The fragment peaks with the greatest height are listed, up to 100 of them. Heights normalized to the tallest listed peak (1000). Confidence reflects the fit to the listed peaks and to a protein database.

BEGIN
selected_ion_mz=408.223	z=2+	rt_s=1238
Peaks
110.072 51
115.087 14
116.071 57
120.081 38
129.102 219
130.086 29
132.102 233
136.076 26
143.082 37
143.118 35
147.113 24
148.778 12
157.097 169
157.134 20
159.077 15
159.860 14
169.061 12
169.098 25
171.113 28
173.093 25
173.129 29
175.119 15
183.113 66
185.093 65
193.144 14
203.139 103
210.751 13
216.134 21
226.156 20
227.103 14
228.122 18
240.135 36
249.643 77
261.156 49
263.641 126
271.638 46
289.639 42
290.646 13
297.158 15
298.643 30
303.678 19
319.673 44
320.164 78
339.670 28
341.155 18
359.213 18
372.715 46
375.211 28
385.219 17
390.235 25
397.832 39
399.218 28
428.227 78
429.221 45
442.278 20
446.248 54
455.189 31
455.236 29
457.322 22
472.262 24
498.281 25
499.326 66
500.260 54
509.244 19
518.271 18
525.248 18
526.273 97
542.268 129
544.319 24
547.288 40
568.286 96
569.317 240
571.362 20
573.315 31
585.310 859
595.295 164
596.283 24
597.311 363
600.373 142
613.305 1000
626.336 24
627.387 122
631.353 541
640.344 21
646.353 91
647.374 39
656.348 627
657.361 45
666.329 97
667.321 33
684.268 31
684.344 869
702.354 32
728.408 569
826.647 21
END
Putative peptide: SPSRNAAL
Confidence: secure, 99%
Theoretical neutral mass: 814.4297 Da | Explained intensity: 68% | Order taken from the database: none
Fragment matches:
  115.087 internal-AA-CO
  132.102 y1
  143.082 internal-AA
  157.097 a2
  185.093 b2
  203.139 y2
  271.638 b5²⁺
  298.643 b6-NH3²⁺
  399.218 prec-H2O²⁺
  428.227 b4
  429.221 internal-SRNA
  455.236 internal-PSRN
  526.273 internal-PSRNA
  542.268 b5
  544.319 y5
  585.310 a6
  595.295 b6-H2O
  596.283 b6-NH3
  597.311 internal-PSRNAA
  613.305 b6
  631.353 y6
  656.348 a7
  666.329 b7-H2O
  667.321 b7-NH3
  684.344 b7
  728.408 y7

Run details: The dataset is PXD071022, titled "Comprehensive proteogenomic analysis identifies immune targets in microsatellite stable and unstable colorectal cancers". Material from Homo sapiens was analysed. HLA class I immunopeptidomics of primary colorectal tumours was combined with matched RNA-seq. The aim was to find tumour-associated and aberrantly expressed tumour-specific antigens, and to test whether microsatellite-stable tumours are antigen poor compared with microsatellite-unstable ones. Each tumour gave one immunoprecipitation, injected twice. Sample details: material: primary tumor tissue (colon); clinical group: gastrointestinal stromal tumor; extract: HLA class I peptides (W6/32 immunoprecipitation). No protease digestion was performed before the peptides were measured. Instrument for these spectra: Orbitrap Ascend.